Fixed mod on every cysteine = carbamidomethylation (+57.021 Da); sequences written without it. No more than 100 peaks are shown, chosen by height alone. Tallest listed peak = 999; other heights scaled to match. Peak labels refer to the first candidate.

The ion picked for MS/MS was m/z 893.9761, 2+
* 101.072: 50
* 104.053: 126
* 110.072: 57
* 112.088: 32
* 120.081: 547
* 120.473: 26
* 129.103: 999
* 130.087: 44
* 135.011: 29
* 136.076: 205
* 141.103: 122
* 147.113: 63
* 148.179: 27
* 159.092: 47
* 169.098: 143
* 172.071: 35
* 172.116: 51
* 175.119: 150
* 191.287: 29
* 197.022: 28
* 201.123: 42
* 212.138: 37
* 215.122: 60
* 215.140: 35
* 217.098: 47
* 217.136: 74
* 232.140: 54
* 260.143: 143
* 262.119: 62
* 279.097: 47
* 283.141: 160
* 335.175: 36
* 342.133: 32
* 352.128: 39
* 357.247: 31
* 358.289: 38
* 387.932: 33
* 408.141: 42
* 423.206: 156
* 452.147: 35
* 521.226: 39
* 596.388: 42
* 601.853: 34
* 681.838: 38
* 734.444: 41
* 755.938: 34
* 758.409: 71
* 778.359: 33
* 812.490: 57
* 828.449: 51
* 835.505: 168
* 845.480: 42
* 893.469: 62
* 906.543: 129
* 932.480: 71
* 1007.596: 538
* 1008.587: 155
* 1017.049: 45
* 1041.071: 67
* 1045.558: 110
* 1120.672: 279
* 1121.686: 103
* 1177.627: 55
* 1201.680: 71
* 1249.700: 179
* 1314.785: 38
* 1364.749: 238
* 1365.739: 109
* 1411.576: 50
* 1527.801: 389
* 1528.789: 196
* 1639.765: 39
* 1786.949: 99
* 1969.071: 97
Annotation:
y1: 175.119
y2: 232.140
y6: 734.444
y7: 835.505
y8: 906.543
y9: 1007.596
y10: 1120.672
y11: 1249.700
y12: 1364.749
y13: 1527.801
y14^2: 828.449
b2: 260.143
b3: 423.206
precursor: 1786.949
int YDE: 408.141
int YDEI: 521.226
imm M: 104.053
imm R-NH3: 112.088
imm Y: 136.076
Proposed peptide: MKYDEITATYLLLGR (confident, 99%)
Elemental formula: C81H131N19O24S
Calculated mass: 1785.9335 Da
Mass error: +2.3 ppm
Intensity explained: 39%
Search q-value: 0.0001
Protein: MAP/microtubule affinity-regulating kinase 3 (MARK3, P27448)
Residues: 352-366
Organism: Homo sapiens
Measured neutral mass: 1785.938 Da

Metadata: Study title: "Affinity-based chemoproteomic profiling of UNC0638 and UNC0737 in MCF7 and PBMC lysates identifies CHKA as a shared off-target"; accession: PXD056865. Organism: Homo sapiens. The digestion used trypsin. The instrument in this experiment was Q Exactive. Fragment peaks have been charge-reduced to 1+ wherever their charge could be determined.